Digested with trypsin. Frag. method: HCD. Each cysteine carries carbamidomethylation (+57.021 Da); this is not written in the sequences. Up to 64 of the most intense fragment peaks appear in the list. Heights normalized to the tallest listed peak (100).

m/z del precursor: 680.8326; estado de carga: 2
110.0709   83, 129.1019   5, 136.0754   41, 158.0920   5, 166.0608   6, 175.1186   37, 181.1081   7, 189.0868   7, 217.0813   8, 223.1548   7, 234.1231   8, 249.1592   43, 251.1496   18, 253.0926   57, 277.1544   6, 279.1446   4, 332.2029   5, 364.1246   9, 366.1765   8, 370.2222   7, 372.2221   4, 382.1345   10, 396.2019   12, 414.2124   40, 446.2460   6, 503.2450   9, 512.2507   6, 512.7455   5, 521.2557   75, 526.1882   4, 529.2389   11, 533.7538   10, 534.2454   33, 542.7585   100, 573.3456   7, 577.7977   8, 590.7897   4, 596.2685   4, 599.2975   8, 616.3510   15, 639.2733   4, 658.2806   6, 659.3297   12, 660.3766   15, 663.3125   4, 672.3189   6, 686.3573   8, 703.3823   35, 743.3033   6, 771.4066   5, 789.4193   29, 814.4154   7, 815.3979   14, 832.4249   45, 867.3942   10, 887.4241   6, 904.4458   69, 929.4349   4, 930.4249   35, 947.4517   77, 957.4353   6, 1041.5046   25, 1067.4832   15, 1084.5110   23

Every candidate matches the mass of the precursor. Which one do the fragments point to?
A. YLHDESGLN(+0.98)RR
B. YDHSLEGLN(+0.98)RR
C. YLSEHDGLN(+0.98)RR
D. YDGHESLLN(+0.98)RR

YLHDESGLN(+0.98)RR (A). Matches (b and y ions) = 13 for A, 4 for B, 7 for C and 3 for D.

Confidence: 90%
Alternative assignments: YLHDESGLNR(+0.98)R (confidence 5%)
Peak identities (first sequence):
- y1, 175.1186
- y3, 446.2460
- y5, 616.3510
- y6, 703.3823
- y7, 832.4249
- y8, 947.4517
- y9, 1084.5110
- y9(2+), 542.7585
- y10(2+), 599.2975
- b2, 277.1544
- b3, 414.2124
- b4, 529.2389
- b5, 658.2806
- y1-NH3, 158.0920
- y6-NH3, 686.3573
- y7-H2O, 814.4154
- y7-NH3, 815.3979
- y8-H2O, 929.4349
- y8-NH3, 930.4249
- y9-NH3, 1067.4832
- y9-H2O(2+), 533.7538
- y9-NH3(2+), 534.2454
- y10-NH3(2+), 590.7897
- b3-H2O, 396.2019
- a2, 249.1592
- parent-NH3(2+), 672.3189
- internal ES-CO, 189.0868
- internal ES, 217.0813
- internal LH-CO, 223.1548
- internal LH, 251.1496
- internal HD, 253.0926
- internal HDE-H2O, 364.1246
- internal LHD, 366.1765
- internal HDE, 382.1345
- imm H, 110.0709
- imm Y, 136.0754